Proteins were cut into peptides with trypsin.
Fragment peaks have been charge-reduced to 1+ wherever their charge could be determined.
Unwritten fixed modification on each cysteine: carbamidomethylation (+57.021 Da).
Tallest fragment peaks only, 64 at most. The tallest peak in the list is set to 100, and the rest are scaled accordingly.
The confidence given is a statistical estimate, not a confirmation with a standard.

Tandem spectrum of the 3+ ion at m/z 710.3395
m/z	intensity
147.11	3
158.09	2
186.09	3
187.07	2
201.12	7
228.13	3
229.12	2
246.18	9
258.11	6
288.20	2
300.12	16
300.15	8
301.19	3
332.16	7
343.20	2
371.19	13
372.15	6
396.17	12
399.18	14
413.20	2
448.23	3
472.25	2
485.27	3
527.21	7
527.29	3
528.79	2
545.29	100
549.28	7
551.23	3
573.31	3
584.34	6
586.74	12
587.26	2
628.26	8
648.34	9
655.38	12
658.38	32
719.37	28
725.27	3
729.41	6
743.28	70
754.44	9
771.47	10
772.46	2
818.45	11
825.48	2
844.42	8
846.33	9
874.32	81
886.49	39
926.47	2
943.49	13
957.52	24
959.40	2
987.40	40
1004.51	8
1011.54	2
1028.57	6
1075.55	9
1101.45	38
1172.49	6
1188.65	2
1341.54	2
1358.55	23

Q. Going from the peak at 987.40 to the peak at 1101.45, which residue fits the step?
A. Observed 114.05, residue mass 114.04, matched to asparagine (N).

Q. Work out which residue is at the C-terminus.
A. K, lysine.

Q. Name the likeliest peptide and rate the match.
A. (-17.03)-QFHMTDMLNAADIIPSDVK
Match confidence: 0.99

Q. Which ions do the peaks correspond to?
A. y5 545.29, b7 874.32, b6 743.28, b8 987.40, y8 886.49, b9 1101.45, y6 658.38, y9 957.52, b12 1358.55, int PSD 300.12, int PSDV 399.18, int AADI 371.19, b10²⁺ 586.74, b3 396.17, y7 771.47, y2 246.18, a7 846.33, y7-NH3 754.44, int ADI 300.15, b5 628.26, b4 527.21, int DI-CO 201.12, b6²⁺ 372.15, b10 1172.49, y10 1028.57, int AAD 258.11, int LN 228.13, int NA 186.09, y1 147.11, y5-H2O 527.29, b6-H2O 725.27, b9²⁺ 551.23, int DI 229.12, b12-NH3 1341.54, int IPSD 413.20, y3-H2O 343.20, int NA-CO 158.09, y10-NH3 1011.54, int AD 187.07